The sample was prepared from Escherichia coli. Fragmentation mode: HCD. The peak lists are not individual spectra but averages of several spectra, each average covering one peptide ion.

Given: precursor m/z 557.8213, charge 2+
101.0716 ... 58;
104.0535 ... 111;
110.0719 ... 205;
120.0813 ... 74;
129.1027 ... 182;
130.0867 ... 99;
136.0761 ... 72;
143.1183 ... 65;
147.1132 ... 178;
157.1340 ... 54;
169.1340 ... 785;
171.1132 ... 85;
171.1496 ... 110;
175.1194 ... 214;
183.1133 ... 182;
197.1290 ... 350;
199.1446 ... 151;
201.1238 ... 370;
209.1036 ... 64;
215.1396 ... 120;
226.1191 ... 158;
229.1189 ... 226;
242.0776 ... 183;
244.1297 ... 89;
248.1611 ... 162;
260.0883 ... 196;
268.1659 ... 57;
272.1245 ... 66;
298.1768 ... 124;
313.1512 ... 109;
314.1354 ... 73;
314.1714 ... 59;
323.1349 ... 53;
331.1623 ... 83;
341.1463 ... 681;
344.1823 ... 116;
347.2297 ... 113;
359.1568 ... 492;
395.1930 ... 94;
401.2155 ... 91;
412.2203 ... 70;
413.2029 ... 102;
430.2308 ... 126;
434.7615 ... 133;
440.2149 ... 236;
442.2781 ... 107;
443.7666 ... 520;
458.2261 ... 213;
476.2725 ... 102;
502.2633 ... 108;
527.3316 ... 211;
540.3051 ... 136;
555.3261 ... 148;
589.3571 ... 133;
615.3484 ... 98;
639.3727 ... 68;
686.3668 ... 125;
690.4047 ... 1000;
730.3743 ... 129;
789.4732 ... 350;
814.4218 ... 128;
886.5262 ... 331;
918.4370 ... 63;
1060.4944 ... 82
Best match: LDPVTLEVTK
Probability: 99%
Mods: none
Elemental formula: C50H87N11O17
Calculated monoisotopic mass: 1113.6281 Da
Intensity explained: 39%
Residues the ladder does not order: L1-D2
Peak assignments:
ion	m/z
y1-H2O	129.1027
y1-NH3	130.0867
y1	147.1132
a2	201.1238
b2	229.1189
y2	248.1611
a3	298.1768
internal-TLE	344.1823
y3	347.2297
internal-DPVT	413.2029
y8-H2O 2+	434.7615
y8 2+	443.7666
y4	476.2725
internal-PVTLE	540.3051
y5	589.3571
b6	639.3727
y6	690.4047
y7	789.4732
y8	886.5262